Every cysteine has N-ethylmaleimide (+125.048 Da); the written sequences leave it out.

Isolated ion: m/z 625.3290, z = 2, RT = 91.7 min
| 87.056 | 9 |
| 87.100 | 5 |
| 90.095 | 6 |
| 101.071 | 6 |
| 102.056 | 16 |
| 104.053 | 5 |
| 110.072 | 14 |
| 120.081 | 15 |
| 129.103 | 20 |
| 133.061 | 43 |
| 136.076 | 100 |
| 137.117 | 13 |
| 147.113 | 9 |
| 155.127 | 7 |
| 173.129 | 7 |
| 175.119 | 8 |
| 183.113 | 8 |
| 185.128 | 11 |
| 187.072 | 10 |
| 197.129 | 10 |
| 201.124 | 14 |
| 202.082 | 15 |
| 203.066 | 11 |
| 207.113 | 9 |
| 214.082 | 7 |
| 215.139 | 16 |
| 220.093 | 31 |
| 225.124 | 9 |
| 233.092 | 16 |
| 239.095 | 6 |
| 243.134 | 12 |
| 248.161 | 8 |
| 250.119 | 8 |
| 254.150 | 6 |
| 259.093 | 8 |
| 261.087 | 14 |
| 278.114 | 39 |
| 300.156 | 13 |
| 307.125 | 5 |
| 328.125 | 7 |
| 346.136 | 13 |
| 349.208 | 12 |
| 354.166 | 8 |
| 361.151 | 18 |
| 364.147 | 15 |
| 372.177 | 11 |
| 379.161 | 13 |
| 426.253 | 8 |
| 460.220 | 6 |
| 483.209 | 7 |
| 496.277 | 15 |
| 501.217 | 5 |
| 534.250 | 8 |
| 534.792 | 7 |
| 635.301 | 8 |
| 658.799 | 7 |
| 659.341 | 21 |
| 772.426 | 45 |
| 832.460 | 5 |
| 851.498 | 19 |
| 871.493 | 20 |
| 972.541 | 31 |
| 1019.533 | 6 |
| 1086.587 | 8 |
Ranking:
#1 YNTVLYFTTK 0.99
PTMs: none
Mass error: +3.5 ppm
Intensity explained: 50%
Backbone bonds with an ion: 9 of 9
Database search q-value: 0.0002
Protein's organism: Drosophila melanogaster
Neutral mass: 1248.643 Da
Residues the ladder does not order: none
Identified fragments:
imm N: 87.056
imm F: 120.081
y1-18: 129.103
imm Y: 136.076
y1: 147.113
TV-28 internal: 173.129
TV-18 internal: 183.113
TV internal: 201.124
y2: 248.161
a2: 250.119
b2-17: 261.087
b2: 278.114
y3: 349.208
b3-18: 361.151
b3: 379.161
b4-18: 460.220
y4: 496.277
y9-18^2+: 534.792
y5: 659.341
y6: 772.426
y7: 871.493
y8: 972.541
y9: 1086.587

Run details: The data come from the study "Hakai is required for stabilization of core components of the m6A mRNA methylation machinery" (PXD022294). Sample: Drosophila melanogaster. Digestion of the proteins employed trypsin. The mass spectrometer used was Q Exactive Plus, with HCD as the fragmentation method.